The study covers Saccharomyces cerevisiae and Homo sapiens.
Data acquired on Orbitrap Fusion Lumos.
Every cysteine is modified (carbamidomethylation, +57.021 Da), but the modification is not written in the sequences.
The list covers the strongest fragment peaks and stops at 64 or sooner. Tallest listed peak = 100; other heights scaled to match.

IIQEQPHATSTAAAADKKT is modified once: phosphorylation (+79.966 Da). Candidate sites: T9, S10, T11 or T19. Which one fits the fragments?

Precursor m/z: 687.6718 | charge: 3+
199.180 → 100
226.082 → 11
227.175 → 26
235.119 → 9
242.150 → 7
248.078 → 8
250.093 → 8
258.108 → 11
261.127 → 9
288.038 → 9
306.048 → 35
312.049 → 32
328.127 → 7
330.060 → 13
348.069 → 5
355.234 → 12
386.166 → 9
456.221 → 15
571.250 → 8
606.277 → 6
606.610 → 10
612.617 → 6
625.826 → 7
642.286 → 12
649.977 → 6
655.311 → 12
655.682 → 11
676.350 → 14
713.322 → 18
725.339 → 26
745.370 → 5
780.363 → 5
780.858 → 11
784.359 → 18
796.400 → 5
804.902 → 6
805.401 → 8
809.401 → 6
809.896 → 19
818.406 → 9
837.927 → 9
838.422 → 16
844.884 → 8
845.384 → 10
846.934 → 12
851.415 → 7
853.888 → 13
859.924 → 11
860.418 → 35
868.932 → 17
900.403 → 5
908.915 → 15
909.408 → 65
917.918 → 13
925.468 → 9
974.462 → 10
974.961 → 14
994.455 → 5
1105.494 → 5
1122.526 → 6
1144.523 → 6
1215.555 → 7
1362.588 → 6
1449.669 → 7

A fit to y3 at 456.221, y6 at 713.322 and y7 at 784.359 is obtained with T19 and not with T11. The modification must be on T19, not on S10, to fit y3 at 456.221, y6 at 713.322 and y7 at 784.359. The observation of y3 at 456.221, y6 at 713.322 and y7 at 784.359 is consistent with T19 and inconsistent with T9. The residue carrying it is T19: IIQEQPHATSTAAAADKKT(ph).

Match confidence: confident, 99%
Marked peaks: 328.127 [y2 +KT(ph)], 456.221 [y3 +K], 571.250 [y4 +D], 642.286 [y5 +A], 713.322 [y6 +A], 784.359 [y7 +A], 1144.523 [y11], 1215.555 [y12 +A], 1449.669 [y14 +PH], 725.339 [y14++], 853.888 [y16++ +EQ], 917.918 [y17++ +Q], 974.462 [y18++ +I], 649.977 [y18+++], 227.175 [b2 +II], 355.234 [b3 +Q], 676.350 [y14-H3PO4++], 780.363 [y15-H2O++], 780.858 [y15-NH3++], 804.902 [y16-H3PO4++], 844.884 [y16-H2O++], 845.384 [y16-NH3++], 868.932 [y17-H3PO4++], 908.915 [y17-H2O++], 909.408 [y17-NH3++], 925.468 [y18-H3PO4++], 199.180 [a2], 235.119 [int. PH], 242.150 [int. IQ], 258.108 [int. QE], 386.166 [int. QEQ], 805.401 [y16-H3PO4++ 13C], 974.961 [y18++ 13C]